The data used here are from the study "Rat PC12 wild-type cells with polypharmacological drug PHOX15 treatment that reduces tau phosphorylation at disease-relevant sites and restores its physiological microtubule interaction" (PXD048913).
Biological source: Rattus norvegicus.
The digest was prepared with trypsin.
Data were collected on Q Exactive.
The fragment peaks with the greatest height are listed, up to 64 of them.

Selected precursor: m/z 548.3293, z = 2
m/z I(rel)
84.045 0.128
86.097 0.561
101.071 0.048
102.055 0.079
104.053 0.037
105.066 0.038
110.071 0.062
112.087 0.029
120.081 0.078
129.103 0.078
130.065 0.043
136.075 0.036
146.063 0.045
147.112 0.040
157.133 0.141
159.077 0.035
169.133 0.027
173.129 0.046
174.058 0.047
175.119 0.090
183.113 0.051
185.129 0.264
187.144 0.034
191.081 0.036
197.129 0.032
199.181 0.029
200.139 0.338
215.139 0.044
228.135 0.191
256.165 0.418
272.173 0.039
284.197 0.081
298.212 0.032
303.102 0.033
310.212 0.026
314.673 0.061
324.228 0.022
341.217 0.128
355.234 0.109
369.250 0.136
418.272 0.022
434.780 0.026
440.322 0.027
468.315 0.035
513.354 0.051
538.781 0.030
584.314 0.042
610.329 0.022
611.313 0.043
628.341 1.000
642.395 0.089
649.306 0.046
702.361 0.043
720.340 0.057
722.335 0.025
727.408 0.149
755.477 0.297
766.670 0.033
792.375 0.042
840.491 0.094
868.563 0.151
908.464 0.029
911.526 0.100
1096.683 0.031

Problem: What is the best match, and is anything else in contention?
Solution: ALALVPGTPTR, confident

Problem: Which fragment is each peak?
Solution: imm(L/I) at 86.097; imm(R-17) at 112.087; a2 at 157.133; GT internal at 159.077; VP-28 internal at 169.133; y1 at 175.119; b2 at 185.129; VP internal at 197.129; b3 at 256.165; ALV internal at 284.197; LAL internal at 298.212; LVP internal at 310.212; y6(2+) at 314.673; b4 at 369.250; a5 at 440.322; b5 at 468.315; y6-18 at 610.329; y6-17 at 611.313; y6 at 628.341; y7 at 727.408; y8 at 840.491; y9 at 911.526
Probably co-isolated: NLILELKPR/2 at m/z 548.35, with b2 at 228.135; y2 at 272.173; b3 at 341.217; y5 at 642.395; y6 at 755.477; y7 at 868.563